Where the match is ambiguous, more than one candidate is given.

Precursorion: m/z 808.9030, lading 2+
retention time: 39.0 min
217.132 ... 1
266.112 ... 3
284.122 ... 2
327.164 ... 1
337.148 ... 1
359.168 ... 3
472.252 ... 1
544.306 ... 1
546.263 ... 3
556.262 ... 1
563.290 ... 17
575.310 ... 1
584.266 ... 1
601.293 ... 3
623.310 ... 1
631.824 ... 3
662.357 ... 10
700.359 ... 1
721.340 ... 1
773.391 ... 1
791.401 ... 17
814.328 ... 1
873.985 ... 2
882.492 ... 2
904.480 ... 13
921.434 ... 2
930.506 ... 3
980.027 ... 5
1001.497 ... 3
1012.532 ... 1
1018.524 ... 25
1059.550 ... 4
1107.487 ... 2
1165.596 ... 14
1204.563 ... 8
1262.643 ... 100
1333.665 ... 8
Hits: {"EGPAPFNLEVPQYR": "99%"}
PTMs: none
Elemental formula: C74H109N19O22
Calculated monoisotopic mass: 1615.7995 Da
Precursor mass error: -5.0 ppm
Share of listed intensity explained: 83%
Bond coverage: 8 of 13
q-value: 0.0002
Precursor neutral mass: 1615.791 Da
Order taken from the database: E1-P3, P11-R14
What each peak is: y4 at 563.290 | y5 +V at 662.357 | y6 +E at 791.401 | y7 +L at 904.480 | y8 +N at 1018.524 | y9 +F at 1165.596 | y10 +P at 1262.643 | y10(2+) at 631.824 | b3 +EGP at 284.122 | y4-NH3 at 546.263 | y6-H2O at 773.391 | y8-NH3 at 1001.497 | y10-NH3(2+) at 623.310 | b3-H2O at 266.112 | b4-H2O at 337.148 | int PFN at 359.168 | int PFNL at 472.252 | int PFNLE at 601.293 | int PFNLEV at 700.359

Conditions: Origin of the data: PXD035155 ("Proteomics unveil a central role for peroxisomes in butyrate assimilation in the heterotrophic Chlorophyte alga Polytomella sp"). The origin of the sample is Polytomella sp. SAG 198.80. For digestion, trypsin was used. Which instrument? Q Exactive HF.